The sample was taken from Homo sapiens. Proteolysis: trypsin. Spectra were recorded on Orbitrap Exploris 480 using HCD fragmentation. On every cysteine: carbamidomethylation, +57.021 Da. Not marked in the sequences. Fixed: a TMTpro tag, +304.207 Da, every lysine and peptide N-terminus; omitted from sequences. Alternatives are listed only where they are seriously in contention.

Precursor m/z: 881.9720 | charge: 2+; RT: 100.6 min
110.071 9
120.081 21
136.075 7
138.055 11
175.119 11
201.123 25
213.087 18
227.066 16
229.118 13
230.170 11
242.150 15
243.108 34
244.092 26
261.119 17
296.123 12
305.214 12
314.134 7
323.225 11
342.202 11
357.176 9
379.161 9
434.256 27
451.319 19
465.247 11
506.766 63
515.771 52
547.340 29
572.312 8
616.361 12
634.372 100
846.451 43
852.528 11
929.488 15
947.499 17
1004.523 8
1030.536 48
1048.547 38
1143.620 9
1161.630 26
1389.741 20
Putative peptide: EISPDTTLLDLQN
Confidence: almost certain
Chemical formula: C70[13C]7H128N16[15N]2O28
Calculated monoisotopic mass: 1761.9321 Da
Error: -1.5 ppm
Share of listed intensity explained: 68%
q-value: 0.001
Organism: Homo sapiens
Measured neutral mass: 1761.929 Da
Termini: one end was not made by the enzyme
Order not shown by the fragments: P4-D5, L9-D10, Q12-N13
Assigned peaks: y2 (261.119), b1 (434.256), b2 (547.340), b3 (634.372), b5 (846.451), b6 (947.499), b7 (1048.547), b8 (1161.630), b10 (1389.741), y2-H2O (243.108), y2-NH3 (244.092), y3-NH3 (357.176), b3-H2O (616.361), b6-H2O (929.488), b7-H2O (1030.536), b8-H2O (1143.620), internal IS (201.123), internal PD (213.087), internal LD (229.118), internal LQ (242.150), internal PDT-H2O (296.123), internal PDT (314.134), internal LLD (342.202), whole tag (305.214)